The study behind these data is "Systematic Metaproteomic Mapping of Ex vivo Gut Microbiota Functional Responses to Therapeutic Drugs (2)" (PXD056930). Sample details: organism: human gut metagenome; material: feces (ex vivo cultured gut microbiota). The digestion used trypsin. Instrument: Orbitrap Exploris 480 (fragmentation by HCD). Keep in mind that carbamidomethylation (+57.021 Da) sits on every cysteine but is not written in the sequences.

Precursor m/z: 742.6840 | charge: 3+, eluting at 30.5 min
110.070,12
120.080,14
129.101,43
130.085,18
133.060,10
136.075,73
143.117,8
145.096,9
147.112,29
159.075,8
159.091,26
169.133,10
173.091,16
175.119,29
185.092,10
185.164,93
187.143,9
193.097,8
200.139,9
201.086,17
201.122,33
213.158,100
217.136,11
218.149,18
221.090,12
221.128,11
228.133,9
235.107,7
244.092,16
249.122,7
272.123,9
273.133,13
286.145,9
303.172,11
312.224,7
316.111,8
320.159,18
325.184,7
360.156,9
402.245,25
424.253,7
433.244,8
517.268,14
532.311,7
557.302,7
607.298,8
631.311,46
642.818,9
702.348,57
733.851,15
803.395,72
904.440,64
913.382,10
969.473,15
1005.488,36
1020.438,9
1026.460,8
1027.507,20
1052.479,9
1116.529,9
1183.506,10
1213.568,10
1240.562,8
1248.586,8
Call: VLVGYMDAEDQTTTANDVQR, almost certain, 99%
Formula: C92H148N26O36S | Mass error: +1.4 ppm | Explained intensity: 62% | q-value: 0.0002 | Neutral mass: 2225.030 Da
Fragment matches:
110.070,12 ?
120.080,14 ?
129.101,43 ?
130.085,18 ?
133.060,10 ?
136.075,73 immonium Y
143.117,8 ?
145.096,9 internal-TA-CO
147.112,29 ?
159.075,8 ?
159.091,26 ?
169.133,10 ?
173.091,16 internal-TA
175.119,29 y1
185.092,10 ?
185.164,93 a2
187.143,9 ?
193.097,8 internal-GY-CO
200.139,9 internal-VQ-CO
201.086,17 internal-AE
201.122,33 ?
213.158,100 b2
217.136,11 ?
218.149,18 ?
221.090,12 internal-GY
221.128,11 ?
228.133,9 internal-VQ
235.107,7 ?
244.092,16 internal-DQ
249.122,7 ?
272.123,9 ?
273.133,13 ?
286.145,9 y2-NH3
303.172,11 y2
312.224,7 b3
316.111,8 internal-DAE
320.159,18 internal-VGY
325.184,7 ?
360.156,9 ?
402.245,25 y3
424.253,7 ?
433.244,8 internal-LVGY
517.268,14 y4
532.311,7 b5
557.302,7 ?
607.298,8 ?
631.311,46 y5
642.818,9 ?
702.348,57 y6
733.851,15 ?
803.395,72 y7
904.440,64 y8
913.382,10 ?
969.473,15 ?
1005.488,36 y9
1020.438,9 ?
1026.460,8 ?
1027.507,20 ?
1052.479,9 ?
1116.529,9 y10-NH3
1183.506,10 ?
1213.568,10 ?
1240.562,8 ?
1248.586,8 ?